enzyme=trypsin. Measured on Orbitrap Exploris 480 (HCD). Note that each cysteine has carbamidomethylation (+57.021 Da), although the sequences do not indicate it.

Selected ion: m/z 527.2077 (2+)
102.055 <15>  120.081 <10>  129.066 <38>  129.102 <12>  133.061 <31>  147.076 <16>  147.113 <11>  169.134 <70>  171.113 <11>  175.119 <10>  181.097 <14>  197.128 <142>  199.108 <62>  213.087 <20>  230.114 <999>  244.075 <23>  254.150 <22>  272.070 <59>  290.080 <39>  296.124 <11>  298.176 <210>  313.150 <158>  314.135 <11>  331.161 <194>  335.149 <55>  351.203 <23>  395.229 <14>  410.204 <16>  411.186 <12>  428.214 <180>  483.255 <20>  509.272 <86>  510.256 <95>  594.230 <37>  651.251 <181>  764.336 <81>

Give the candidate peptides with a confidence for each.
ECLGGSDCR, secure, 99%

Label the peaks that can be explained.
102.055 a1
175.119 y1
272.070 b2-H2O
290.080 b2
335.149 y2
594.230 y5
651.251 y6
764.336 y7

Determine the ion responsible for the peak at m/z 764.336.
Peak at m/z 764.336, assigned y7: the last 7 residues (LGGSDCR), charge 1+.

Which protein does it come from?
UDP-N-acetylglucosamine 1-carboxyvinyltransferase (murA, A0A2A2UJU6, Streptomyces albidoflavus), residues 359 to 367.

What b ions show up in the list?
b2.